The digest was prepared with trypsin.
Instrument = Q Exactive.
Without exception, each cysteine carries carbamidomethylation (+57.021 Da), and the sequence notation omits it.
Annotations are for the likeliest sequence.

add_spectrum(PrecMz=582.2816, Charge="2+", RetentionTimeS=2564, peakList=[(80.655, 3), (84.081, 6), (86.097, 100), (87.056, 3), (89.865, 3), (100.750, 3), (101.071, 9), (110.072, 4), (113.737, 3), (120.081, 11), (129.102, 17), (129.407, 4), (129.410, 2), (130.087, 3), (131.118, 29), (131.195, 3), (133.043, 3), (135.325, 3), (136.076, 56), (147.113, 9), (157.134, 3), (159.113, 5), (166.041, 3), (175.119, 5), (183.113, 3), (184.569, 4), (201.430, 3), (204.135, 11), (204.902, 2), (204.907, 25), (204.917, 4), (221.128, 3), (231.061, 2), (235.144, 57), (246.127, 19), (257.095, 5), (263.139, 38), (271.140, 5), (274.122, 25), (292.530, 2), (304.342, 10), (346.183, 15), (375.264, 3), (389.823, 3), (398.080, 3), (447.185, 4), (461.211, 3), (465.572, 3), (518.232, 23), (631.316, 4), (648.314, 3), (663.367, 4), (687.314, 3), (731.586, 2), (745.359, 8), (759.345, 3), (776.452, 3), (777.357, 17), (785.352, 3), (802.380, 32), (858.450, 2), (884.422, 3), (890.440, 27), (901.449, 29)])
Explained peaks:
y1 +K: 147.113
y2 +G: 204.135
y6: 648.314
y7 +E: 777.357
y8 +I: 890.440
b2 +IC: 274.122
y1-H2O: 129.102
y1-NH3: 130.087
y7-H2O: 759.345
a2: 246.127
immonium K-NH3: 84.081
immonium L/I: 86.097
immonium Q: 101.071
immonium C(cam): 133.043
Peptide candidates:
  ICIEQCGVGK 0.98
Formula: C47H82N14O16S2; Theoretical neutral mass: 1162.5475 Da; Precursor error: +1.0 ppm; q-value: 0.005; Order taken from the database: I1-C2, Q5-V8
Probably co-isolated: VYVGNLGDNGR [z=2] - y1 175.119, b2 263.139, y3 346.183, y4 461.211, y5 518.232, y6 631.316, y7 745.359, y8 802.380, y9 901.449